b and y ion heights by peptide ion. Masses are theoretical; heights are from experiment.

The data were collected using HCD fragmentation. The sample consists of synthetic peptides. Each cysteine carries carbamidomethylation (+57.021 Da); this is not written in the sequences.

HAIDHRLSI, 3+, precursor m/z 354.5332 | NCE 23
110.071 61 imm H
132.102 36 y1
209.103 65 b2
219.134 20 y2
287.640 8 b5^2
313.193 41 y5^2
322.187 11 b3
365.691 75 b6^2
422.233 25 b7^2
437.214 57 b4
462.767 43 y8^2
465.749 100 b8^2
488.319 26 y4
625.378 10 y5
740.405 16 y6

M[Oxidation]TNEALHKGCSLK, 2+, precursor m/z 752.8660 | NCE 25
147.113 17 y1
249.090 42 b2
347.229 18 y3
492.176 30 b4
563.213 19 b5
564.281 80 y5
623.271 13 b11^2
628.824 60 y11^2
676.297 29 b6
679.813 74 b12^2
692.376 54 y6
813.356 41 b7
829.435 100 y7
941.451 49 b8
942.519 39 y8
1013.556 61 y9
1142.599 30 y10
1158.503 17 b10
1256.642 26 y11

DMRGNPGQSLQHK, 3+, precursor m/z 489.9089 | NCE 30
147.113 29 y1
284.172 18 y2
287.624 7 b5^2
306.677 10 y5^2
336.150 13 b6^2
364.661 27 b7^2
412.230 9 y3
428.690 6 b8^2
447.743 25 y8^2
472.206 9 b9^2
525.314 10 y4
574.240 100 b5
611.326 8 y11^2
612.346 57 y5
728.314 32 b7
740.405 19 y6
797.426 9 y7
856.373 6 b8

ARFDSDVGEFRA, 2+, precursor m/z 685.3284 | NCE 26
228.146 8 b2
246.156 2 y2
393.224 62 y3
490.241 44 b4
571.759 2 y10^2
577.273 2 b5
579.289 8 y5
640.805 27 b11^2
649.810 100 y11^2
678.357 93 y6
692.300 97 b6
791.368 11 b7
793.384 5 y7
848.390 5 b8
880.416 36 y8
977.432 61 b9
995.443 9 y9
1124.501 6 b10
1142.511 20 y10

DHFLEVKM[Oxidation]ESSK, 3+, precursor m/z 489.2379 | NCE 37
147.113 15 y1
234.145 12 y2
253.093 100 b2
321.177 19 y3
363.179 5 y6^2
400.162 63 b3
412.713 5 y7^2
450.219 12 y4
477.234 1 y8^2
513.246 20 b4
533.776 3 y9^2
573.268 1 b9^2
597.255 16 y5
642.288 25 b5
725.350 8 y6
741.357 8 b6
824.418 3 y7
953.461 3 y8

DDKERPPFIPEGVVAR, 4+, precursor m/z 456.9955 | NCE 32
173.116 7 y3^2
175.119 30 y1
231.061 2 b2
246.156 33 y2
345.224 100 y3
364.208 8 y7^2
444.293 10 y4
493.241 30 b8^2
501.314 45 y5
549.783 53 b9^2
598.309 7 b10^2
630.357 12 y6
644.300 6 b5
662.830 3 b11^2
691.341 18 b12^2
727.410 6 y7
985.474 21 b8
1098.558 29 b9

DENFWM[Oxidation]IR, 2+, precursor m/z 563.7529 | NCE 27
175.119 15 y1
245.077 49 b2
288.203 16 y2
311.163 1 y4^2
359.120 35 b3
384.697 6 y5^2
435.238 38 y3
441.718 8 y6^2
506.188 12 b4
621.318 100 y4
692.267 2 b5
768.386 49 y5
839.303 1 b6
882.429 60 y6

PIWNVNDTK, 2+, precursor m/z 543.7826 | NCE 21
147.113 6 y1
211.144 58 b2
248.160 40 y2
363.187 2 y3
397.223 9 b3
438.714 4 y7^2
477.230 9 y4
495.256 2 y8^2
511.266 8 b4
576.299 6 y5
610.335 8 b5
690.342 19 y6
839.405 27 b7
876.421 100 y7
940.452 2 b8
989.505 9 y8

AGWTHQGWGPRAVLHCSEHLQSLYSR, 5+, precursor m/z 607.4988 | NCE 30
129.066 7 b2
175.119 15 y1
262.151 12 y2
425.214 45 y3
502.270 12 y8^2
538.298 42 y4
610.307 12 y10^2
625.330 100 y5
653.315 12 b12^2
690.322 65 y11^2
702.850 38 b13^2
723.338 55 b19^3
753.389 64 y6
758.852 13 y12^2
759.392 43 b14^2
785.059 13 y20^3
866.473 20 y7
1003.532 10 y8
1015.974 29 b18^2